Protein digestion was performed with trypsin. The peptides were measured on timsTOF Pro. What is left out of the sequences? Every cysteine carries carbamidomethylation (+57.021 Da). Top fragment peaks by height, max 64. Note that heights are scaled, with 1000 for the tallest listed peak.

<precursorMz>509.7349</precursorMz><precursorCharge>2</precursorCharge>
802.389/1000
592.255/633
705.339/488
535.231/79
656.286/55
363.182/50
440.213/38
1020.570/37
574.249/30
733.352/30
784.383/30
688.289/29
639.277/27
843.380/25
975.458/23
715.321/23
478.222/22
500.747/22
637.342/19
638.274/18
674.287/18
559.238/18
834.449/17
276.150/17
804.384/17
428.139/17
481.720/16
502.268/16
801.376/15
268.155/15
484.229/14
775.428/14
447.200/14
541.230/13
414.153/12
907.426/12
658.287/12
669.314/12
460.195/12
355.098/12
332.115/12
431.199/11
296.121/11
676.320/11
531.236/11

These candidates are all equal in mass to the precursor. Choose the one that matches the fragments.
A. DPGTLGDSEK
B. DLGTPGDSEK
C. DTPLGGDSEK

Which one? C, DTPLGGDSEK.

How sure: 99%
Matched peaks: 276.150 y2, 363.182 y3, 535.231 y5, 592.255 y6, 705.339 y7, 802.389 y8, 484.229 b5, 656.286 b7, 460.195 y4-H2O, 574.249 y6-H2O, 784.383 y8-H2O, 296.121 b3-H2O, 638.274 b7-H2O, 440.213 int. PLGGD